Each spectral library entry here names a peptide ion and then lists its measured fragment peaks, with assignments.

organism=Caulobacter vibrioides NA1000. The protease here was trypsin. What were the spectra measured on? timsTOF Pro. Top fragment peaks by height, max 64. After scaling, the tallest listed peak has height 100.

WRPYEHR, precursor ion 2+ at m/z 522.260
<peaks>
312.171; 2
312.182; 2 <y2>
326.160; 2 <b2-NH3>
343.184; 4 <b2>
351.677; 1
353.648; 1
383.657; 1
388.134; 1
397.179; 1
418.125; 1
419.191; 1
432.207; 1
434.234; 1
477.249; 1
483.245; 1
491.776; 1
495.227; 1
500.463; 2
505.235; 2
505.730; 3
513.258; 3 <prec-H2O(2+)>
513.747; 7 <prec-NH3(2+)>
524.192; 1
525.266; 1
533.174; 1
563.281; 1
575.307; 1 <a4>
603.305; 1 <b4>
670.276; 1
684.302; 2 <y5-NH3>
687.348; 1
697.284; 3
701.332; 14 <y5>
704.348; 4 <a5>
707.362; 1
732.350; 8 <b5>
733.331; 3
738.324; 1
766.309; 1
782.402; 1
784.323; 4
842.406; 2
869.403; 6 <b6>
886.403; 1
887.445; 1
897.411; 1
898.409; 2
984.479; 3
1043.512; 100 <prec>
</peaks>
Est. probability: 85%

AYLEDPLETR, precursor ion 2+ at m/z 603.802
<peaks>
207.111; 9 <a2>
235.094; 3
235.107; 19 <b2>
249.157; 5
276.161; 9 <y2>
286.136; 3
309.182; 4
340.188; 4
345.156; 5
348.185; 2 <b3>
358.158; 6 <int. LED>
365.685; 4 <y6(2+)>
366.193; 5
400.221; 5
409.207; 3
414.197; 3
456.718; 3
468.746; 3
474.206; 3
478.233; 5 <y8-NH3(2+)>
516.294; 3
517.273; 4
518.260; 3
518.289; 3 <y4>
518.307; 3
524.225; 4
528.268; 4
528.312; 3
530.210; 3
552.756; 4
563.297; 3
568.279; 7 <y9(2+)>
571.315; 3
574.275; 4
581.267; 3
586.770; 4
589.304; 4
591.332; 4
596.302; 3
615.345; 100 <y5>
702.397; 3
721.907; 5
722.396; 3
730.367; 40 <y6>
732.544; 3
771.440; 3
787.252; 3
800.458; 2
841.397; 3 <y7-H2O>
859.318; 4
859.409; 68 <y7>
862.384; 3
912.454; 5
937.484; 3
938.852; 3
947.499; 3
959.758; 3
965.541; 3
969.545; 3
972.494; 9
972.501; 52 <y8>
972.595; 3
982.481; 3
1137.554; 3
</peaks>
Est. probability: 99%

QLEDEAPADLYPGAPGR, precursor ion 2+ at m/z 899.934
<peaks>
227.064; 11
284.122; 12 <int. PAD>
329.192; 5 <y3>
362.177; 7
371.194; 15 <b3>
372.111; 5
397.201; 6
400.230; 7 <y4>
445.223; 12
446.218; 6
468.204; 5 <b4-H2O>
478.741; 8
486.222; 7 <b4>
521.285; 6
527.286; 5
528.297; 8
554.304; 100 <y6>
557.277; 9 <y11(2+)>
559.282; 6
562.282; 6
564.669; 6
588.267; 10
598.233; 8 <b5-NH3>
613.280; 8
615.258; 6 <b5>
686.291; 11 <b6>
703.321; 6
718.371; 6
727.863; 7
735.289; 9
740.356; 6
757.377; 7
758.315; 7
758.812; 10
783.345; 16 <b7>
784.837; 7
802.430; 5
831.843; 7
851.375; 6
853.872; 10
856.567; 7
860.376; 6
866.434; 6
869.420; 6
870.910; 7
871.928; 20
878.323; 7
878.384; 8
882.510; 7
893.930; 6
945.370; 8
970.413; 5
1065.510; 8
1083.497; 8
1113.567; 23 <y11>
1115.572; 6
1185.602; 8
1202.586; 9
1213.465; 6
1245.573; 12 <b11>
1254.583; 8
1338.676; 7
1780.854; 35
1800.872; 45
</peaks>
Est. probability: 99%

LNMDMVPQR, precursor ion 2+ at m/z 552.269
<peaks>
228.134; 5 <b2>
238.119; 5
243.145; 5
312.140; 6
313.112; 6
325.193; 5
333.218; 4
340.188; 6
342.145; 5 <b3-NH3>
345.118; 6
361.114; 9 <int. NMD>
379.071; 5
383.201; 26 <y3-NH3>
386.684; 6
399.128; 7
400.228; 100 <y3>
416.194; 5
426.195; 7
427.843; 4
434.145; 5
436.028; 6
436.246; 4
438.199; 5
444.206; 5
445.713; 4
446.297; 14
450.244; 7
457.171; 14 <b4-NH3>
471.255; 6
474.198; 14 <b4>
478.693; 15
479.236; 4
496.232; 6
499.300; 20 <y4>
499.776; 4
500.313; 5
525.282; 7
531.235; 9
534.748; 6
535.257; 5
543.746; 6
567.310; 6
573.259; 8
591.233; 10
606.226; 5
608.301; 7
630.331; 64 <y5>
675.415; 6
731.432; 47
732.413; 6
734.431; 5
745.365; 93 <y6>
802.462; 14
859.390; 7 <y7-NH3>
876.405; 64 <y7>
878.428; 5
886.399; 11
889.498; 70
974.481; 5
990.449; 35 <y8>
1001.423; 5
1003.532; 8
1084.578; 24
1103.527; 18 <prec>
</peaks>
Est. probability: 99%